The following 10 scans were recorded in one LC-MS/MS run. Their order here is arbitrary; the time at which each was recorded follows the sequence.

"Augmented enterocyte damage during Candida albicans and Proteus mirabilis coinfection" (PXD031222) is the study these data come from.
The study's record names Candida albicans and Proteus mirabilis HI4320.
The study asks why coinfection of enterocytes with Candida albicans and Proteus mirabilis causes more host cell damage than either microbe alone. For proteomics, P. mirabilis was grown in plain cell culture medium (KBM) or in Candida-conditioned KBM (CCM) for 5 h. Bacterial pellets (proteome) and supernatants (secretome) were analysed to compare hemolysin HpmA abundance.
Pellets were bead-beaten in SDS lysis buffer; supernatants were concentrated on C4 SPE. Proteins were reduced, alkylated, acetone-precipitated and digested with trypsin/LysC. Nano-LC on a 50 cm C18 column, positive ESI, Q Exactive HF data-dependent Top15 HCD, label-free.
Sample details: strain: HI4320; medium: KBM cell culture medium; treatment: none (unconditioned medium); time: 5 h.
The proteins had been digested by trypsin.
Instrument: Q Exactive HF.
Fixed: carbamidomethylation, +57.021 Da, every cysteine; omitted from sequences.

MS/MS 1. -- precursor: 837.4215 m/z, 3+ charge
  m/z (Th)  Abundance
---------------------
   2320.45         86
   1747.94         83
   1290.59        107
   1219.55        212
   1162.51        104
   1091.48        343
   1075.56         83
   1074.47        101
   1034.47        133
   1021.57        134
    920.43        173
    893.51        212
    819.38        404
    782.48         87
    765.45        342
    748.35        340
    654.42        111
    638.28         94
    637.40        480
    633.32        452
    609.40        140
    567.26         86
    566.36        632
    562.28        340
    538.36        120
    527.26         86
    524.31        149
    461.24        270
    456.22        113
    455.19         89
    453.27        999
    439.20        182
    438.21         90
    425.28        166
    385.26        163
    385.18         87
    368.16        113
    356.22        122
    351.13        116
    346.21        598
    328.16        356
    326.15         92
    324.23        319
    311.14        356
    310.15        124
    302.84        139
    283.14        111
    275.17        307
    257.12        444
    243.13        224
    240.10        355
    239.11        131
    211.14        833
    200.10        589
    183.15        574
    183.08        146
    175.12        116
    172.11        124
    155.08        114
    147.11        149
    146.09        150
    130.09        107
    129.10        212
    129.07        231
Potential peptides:
- PLLEIAQQQAQAGAGNTADATDAGAK [99%]
Marked peaks: 129.07 [int(AG)], 129.10 [y1-H2O+], 130.09 [y1-NH3+], 147.11 [y1+], 172.11 [int(AQ-CO)], 183.15 [a2+], 200.10 [int(AQ)], 211.14 [b2+], 243.13 [int(LE)], 257.12 [int(QQ)], 275.17 [y3+], 324.23 [b3+], 328.16 [int(AQQ)], 346.21 [y4+], 356.22 [int(LLE)], 385.18 [int(QQQ)], 425.28 [a4+], 453.27 [b4+], 456.22 [int(AQQQ)], 461.24 [y5+], 538.36 [a5+], 562.28 [y6+], 566.36 [b5+], 609.40 [a6+], 633.32 [y7+], 637.40 [b6+], 748.35 [y8+], 765.45 [b7+], 819.38 [y9+], 893.51 [b8+], 920.43 [y10+], 1021.57 [b9+], 1034.47 [y11+], 1074.47 [y12-NH3+], 1075.56 [b10-NH3+], 1091.48 [y12+], 1219.55 [y14+], 1290.59 [y15+]
Elution time: 76.9 minutes

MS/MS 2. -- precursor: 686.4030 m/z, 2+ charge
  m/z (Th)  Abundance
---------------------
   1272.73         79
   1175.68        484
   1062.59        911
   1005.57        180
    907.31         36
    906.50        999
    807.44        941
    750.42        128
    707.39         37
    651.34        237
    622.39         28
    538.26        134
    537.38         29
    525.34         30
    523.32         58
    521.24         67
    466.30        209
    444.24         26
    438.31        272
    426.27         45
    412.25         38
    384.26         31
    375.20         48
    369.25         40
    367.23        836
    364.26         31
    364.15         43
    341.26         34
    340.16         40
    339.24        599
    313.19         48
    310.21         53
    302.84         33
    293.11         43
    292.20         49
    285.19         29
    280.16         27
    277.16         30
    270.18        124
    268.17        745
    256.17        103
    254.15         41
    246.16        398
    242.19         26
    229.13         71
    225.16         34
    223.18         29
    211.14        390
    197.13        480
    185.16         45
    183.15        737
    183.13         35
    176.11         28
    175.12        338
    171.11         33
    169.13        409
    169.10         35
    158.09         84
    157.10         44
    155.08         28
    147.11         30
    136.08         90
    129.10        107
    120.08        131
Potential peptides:
- VPLGVVGVIYEAR [99%]
Marked peaks: 129.10 [int(GV-CO)], 136.08 [imm. Y], 157.10 [int(GV)], 158.09 [y1-NH3+], 169.13 [a2+], 171.11 [int(LG)], 175.12 [y1+], 183.15 [int(PL-CO)], 197.13 [b2+], 211.14 [int(PL)], 229.13 [y2-NH3+], 246.16 [y2+], 256.17 [int(GVV)], 268.17 [int(PLG)], 270.18 [int(LGV)], 277.16 [int(IY)], 292.20 [b3-H2O+], 293.11 [int(YE)], 310.21 [b3+], 313.19 [int(GVVG)], 339.24 [a4+], 364.15 [int(YEA)], 367.23 [b4+], 369.25 [int(LGVV)], 375.20 [y3+], 438.31 [a5+], 466.30 [b5+], 521.24 [y4-NH3+], 523.32 [int(PLGVVG)], 538.26 [y4+], 622.39 [b7+], 651.34 [y5+], 750.42 [y6+], 807.44 [y7+], 906.50 [y8+], 1005.57 [y9+], 1062.59 [y10+], 1175.68 [y11+], 1272.73 [y12+]
Elution time: 132.1 minutes

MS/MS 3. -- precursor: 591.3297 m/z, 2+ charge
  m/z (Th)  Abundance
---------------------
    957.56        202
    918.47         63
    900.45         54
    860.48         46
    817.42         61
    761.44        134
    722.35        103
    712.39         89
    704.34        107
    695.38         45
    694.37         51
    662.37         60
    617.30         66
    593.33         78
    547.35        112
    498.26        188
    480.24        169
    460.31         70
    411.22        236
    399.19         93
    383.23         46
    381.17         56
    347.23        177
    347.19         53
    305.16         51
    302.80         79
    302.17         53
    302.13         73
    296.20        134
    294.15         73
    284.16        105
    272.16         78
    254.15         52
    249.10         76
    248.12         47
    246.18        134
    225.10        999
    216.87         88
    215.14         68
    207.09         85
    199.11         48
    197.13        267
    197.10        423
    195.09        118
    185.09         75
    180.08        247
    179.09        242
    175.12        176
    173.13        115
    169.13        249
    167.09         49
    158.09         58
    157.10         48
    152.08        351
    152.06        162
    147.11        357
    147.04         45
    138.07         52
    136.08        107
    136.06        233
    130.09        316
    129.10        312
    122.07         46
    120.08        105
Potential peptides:
- HSPVVDSITVK [99%]
Marked peaks: 129.10 [y1-H2O+], 130.09 [y1-NH3+], 147.11 [y1+], 197.10 [a2+], 207.09 [b2-H2O+], 225.10 [b2+], 246.18 [y2+], 284.16 [int(SPV)], 296.20 [int(PVV)], 302.13 [int(VDS)], 302.17 [int(SIT)], 347.23 [y3+], 411.22 [int(PVVD)], 460.31 [y4+], 498.26 [int(PVVDS)], 547.35 [y5+], 617.30 [b6-H2O+], 662.37 [y6+], 704.34 [b7-H2O+], 722.35 [b7+], 761.44 [y7+], 817.42 [b8-H2O+], 918.47 [b9-H2O+], 957.56 [y9+]
Elution time: 35.3 minutes

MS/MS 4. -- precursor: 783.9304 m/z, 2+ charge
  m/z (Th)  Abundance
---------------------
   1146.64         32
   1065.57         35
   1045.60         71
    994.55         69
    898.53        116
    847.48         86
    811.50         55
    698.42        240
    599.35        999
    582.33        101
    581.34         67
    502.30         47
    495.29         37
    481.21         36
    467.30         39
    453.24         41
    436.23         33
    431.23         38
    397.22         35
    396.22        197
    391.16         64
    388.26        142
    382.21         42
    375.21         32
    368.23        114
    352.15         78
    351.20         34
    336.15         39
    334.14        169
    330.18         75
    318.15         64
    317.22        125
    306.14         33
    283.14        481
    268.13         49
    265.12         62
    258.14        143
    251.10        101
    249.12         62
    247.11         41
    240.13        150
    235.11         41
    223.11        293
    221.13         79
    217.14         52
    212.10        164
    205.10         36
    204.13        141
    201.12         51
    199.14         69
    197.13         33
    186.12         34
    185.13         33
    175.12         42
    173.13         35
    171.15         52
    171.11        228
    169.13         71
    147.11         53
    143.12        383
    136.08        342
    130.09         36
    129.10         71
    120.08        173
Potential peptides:
- GISYTFSIVPNALGK [99%]
Marked peaks: 120.08 [imm. F], 129.10 [y1-H2O+], 130.09 [y1-NH3+], 136.08 [imm. Y], 143.12 [a2+], 147.11 [y1+], 169.13 [int(VP-CO)], 171.11 [b2+], 173.13 [int(IS-CO)], 185.13 [int(AL)], 186.12 [y2-H2O+], 197.13 [int(VP)], 201.12 [int(IS)], 204.13 [y2+], 212.10 [int(PN)], 221.13 [int(TF-CO)], 223.11 [int(SY-CO)], 235.11 [int(FS)], 240.13 [b3-H2O+], 247.11 [int(YT-H2O)], 249.12 [int(TF)], 251.10 [int(SY)], 258.14 [b3+], 265.12 [int(YT)], 283.14 [int(PNA)], 317.22 [y3+], 318.15 [int(TFS-H2O)], 334.14 [int(SYT-H2O)], 336.15 [int(TFS)], 352.15 [int(SYT)], 382.21 [int(VPNA)], 388.26 [y4+], 396.22 [int(PNAL)], 502.30 [y5+], 582.33 [y6-NH3+], 599.35 [y6+], 698.42 [y7+], 811.50 [y8+], 898.53 [y9+], 1045.60 [y10+], 1146.64 [y11+]
Elution time: 143.7 minutes

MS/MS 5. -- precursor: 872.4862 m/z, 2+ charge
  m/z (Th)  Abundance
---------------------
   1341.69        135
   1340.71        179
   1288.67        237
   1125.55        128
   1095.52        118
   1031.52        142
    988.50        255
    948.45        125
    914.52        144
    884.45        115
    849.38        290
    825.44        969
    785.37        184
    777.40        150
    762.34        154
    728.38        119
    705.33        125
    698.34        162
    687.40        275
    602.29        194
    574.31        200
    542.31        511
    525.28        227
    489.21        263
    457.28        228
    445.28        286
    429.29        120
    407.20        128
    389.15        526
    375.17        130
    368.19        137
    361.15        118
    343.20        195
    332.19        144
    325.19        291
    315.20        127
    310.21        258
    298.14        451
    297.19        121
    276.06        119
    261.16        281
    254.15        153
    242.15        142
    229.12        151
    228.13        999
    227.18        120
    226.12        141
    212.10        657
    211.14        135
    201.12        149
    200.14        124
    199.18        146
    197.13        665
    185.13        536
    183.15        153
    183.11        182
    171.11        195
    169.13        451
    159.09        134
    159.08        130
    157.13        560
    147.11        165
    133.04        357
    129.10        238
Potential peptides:
- ALIGTPNYNILELANK [99%]
Marked peaks: 129.10 [y1-H2O+], 147.11 [y1+], 157.13 [a2+], 185.13 [b2+], 261.16 [y2+], 332.19 [y3+], 445.28 [y4+], 574.31 [y5+], 687.40 [y6+], 914.52 [y8+], 1288.67 [y11+]
Elution time: 146.3 minutes

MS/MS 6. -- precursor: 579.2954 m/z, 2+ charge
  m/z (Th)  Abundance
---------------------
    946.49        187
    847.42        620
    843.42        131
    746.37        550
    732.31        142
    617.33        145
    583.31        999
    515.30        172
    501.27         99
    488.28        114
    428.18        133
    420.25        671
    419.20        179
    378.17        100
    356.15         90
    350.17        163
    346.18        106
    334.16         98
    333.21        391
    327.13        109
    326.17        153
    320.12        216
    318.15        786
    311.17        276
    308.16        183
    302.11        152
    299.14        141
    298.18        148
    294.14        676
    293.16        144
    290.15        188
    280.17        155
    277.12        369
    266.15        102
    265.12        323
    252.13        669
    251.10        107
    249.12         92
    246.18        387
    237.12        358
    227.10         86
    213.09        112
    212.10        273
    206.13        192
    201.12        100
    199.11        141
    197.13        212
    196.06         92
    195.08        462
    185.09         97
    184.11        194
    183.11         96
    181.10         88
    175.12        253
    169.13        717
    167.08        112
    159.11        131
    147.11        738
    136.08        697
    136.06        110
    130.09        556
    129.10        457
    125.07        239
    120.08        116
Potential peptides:
- NPVTYYSSVK [99%]
Marked peaks: 129.10 [y1-H2O+], 130.09 [y1-NH3+], 136.08 [imm. Y], 147.11 [y1+], 169.13 [int(PV-CO)], 183.11 [int(VT-H2O)], 184.11 [a2+], 195.08 [b2-NH3+], 197.13 [int(PV)], 201.12 [int(VT)], 212.10 [b2+], 237.12 [int(TY-CO)], 246.18 [y2+], 251.10 [int(YS)], 265.12 [int(TY)], 280.17 [int(PVT-H2O)], 293.16 [b3-H2O+], 294.14 [b3-NH3+], 298.18 [int(PVT)], 299.14 [int(YY-CO)], 311.17 [b3+], 327.13 [int(YY)], 333.21 [y3+], 420.25 [y4+], 428.18 [int(TYY)], 583.31 [y5+], 746.37 [y6+], 847.42 [y7+], 946.49 [y8+]
Elution time: 36.7 minutes

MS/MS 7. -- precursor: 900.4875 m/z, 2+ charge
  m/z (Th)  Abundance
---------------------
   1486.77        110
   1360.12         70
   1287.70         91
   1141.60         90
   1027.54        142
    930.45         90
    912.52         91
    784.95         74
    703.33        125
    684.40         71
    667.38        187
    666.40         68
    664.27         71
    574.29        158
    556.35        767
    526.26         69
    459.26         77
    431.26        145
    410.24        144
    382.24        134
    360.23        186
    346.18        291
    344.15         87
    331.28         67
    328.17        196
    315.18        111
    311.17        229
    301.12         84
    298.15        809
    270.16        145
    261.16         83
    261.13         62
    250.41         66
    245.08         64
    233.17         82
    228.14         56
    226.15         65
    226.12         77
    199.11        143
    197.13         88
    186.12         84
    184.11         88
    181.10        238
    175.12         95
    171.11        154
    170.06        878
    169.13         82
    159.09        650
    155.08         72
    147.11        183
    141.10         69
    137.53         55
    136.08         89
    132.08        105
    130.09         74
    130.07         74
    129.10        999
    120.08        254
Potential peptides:
- WKPTFIDEVQPVNVK [99%]
Marked peaks: 120.08 [imm. F], 129.10 [y1-H2O+], 130.09 [y1-NH3+], 147.11 [y1+], 159.09 [imm. W], 298.15 [b2-NH3+], 311.17 [int(PVN)], 315.18 [b2+], 328.17 [int(PTF-H2O)], 344.15 [int(DEV)], 346.18 [int(PTF)], 360.23 [y3+], 410.24 [int(PVNV)], 556.35 [y5+], 574.29 [int(PTFID)], 667.38 [y6-NH3+], 912.52 [y8+], 1027.54 [y9+], 1287.70 [y11+]
Elution time: 100.5 minutes

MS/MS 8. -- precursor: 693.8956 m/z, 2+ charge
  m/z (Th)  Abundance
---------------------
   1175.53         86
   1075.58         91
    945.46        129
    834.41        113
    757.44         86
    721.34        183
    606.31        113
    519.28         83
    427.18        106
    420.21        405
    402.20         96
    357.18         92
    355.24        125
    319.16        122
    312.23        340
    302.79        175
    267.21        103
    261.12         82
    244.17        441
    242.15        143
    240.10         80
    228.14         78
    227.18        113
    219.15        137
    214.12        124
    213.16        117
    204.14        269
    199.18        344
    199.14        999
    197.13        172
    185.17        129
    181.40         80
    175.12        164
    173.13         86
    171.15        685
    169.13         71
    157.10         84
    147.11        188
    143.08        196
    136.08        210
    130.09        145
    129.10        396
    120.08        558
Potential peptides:
- VVLIQLDSVTDGK [99%]
Marked peaks: 129.10 [y1-H2O+], 130.09 [y1-NH3+], 147.11 [y1+], 171.15 [a2+], 185.17 [int(VL-CO)], 199.14 [b2+], 199.18 [int(LI-CO)], 204.14 [y2+], 213.16 [int(VL)], 227.18 [int(LI)], 242.15 [int(IQ)], 312.23 [b3+], 319.16 [y3+], 357.18 [int(QLD)], 402.20 [y4-H2O+], 420.21 [y4+], 519.28 [y5+], 606.31 [y6+], 721.34 [y7+], 834.41 [y8+], 945.46 [y9-NH3+], 1075.58 [y10+]
Elution time: 100.5 minutes

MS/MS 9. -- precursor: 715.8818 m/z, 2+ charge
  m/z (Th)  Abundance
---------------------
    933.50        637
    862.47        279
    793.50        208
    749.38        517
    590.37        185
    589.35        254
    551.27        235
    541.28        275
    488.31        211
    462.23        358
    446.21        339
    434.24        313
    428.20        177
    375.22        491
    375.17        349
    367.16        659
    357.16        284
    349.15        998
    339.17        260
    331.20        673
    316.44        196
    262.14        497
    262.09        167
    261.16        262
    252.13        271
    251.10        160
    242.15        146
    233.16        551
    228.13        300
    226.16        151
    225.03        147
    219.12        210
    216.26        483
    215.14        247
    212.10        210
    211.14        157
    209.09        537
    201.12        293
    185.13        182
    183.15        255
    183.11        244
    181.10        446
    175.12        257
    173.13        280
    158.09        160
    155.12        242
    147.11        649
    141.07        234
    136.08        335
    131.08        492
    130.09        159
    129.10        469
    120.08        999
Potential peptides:
- EPASIAICTLLDK [99%]
Marked peaks: 129.10 [y1-H2O+], 130.09 [y1-NH3+], 147.11 [y1+], 209.09 [b2-H2O+], 262.14 [y2+], 357.16 [int(ICT-H2O)], 367.16 [b4-H2O+], 375.17 [int(ICT)], 375.22 [y3+], 446.21 [int(AICT)], 488.31 [y4+], 589.35 [y5+], 749.38 [y6+], 862.47 [y7+], 933.50 [y8+]
Elution time: 126.7 minutes

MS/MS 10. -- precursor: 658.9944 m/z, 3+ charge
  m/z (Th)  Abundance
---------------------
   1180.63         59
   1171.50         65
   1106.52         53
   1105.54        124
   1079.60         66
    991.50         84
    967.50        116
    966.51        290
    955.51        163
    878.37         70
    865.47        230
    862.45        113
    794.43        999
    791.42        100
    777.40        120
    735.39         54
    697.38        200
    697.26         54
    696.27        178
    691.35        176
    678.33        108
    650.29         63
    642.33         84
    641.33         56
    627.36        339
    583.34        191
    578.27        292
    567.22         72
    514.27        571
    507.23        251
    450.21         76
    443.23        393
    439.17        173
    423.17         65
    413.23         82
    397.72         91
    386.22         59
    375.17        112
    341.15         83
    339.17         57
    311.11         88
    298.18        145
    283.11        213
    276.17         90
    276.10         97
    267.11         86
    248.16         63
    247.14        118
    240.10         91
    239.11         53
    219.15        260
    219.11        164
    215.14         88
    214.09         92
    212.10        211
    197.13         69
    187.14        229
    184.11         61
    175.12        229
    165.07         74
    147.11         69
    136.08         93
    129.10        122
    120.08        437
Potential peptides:
- M[Oxidation]YQQEVTITAPNGLHTR [99%]
Marked peaks: 136.08 [imm. Y], 175.12 [y1+], 276.17 [y2+], 283.11 [a2+], 311.11 [b2+], 375.17 [b3-CH4SO+], 397.72 [y7++], 413.23 [y3+], 439.17 [b3+], 567.22 [b4+], 583.34 [y5+], 696.27 [b5+], 697.38 [y6+], 777.40 [y7-NH3+], 794.43 [y7+], 865.47 [y8+], 878.37 [b7-H2O+], 966.51 [y9+], 1079.60 [y10+]
Elution time: 54.7 minutes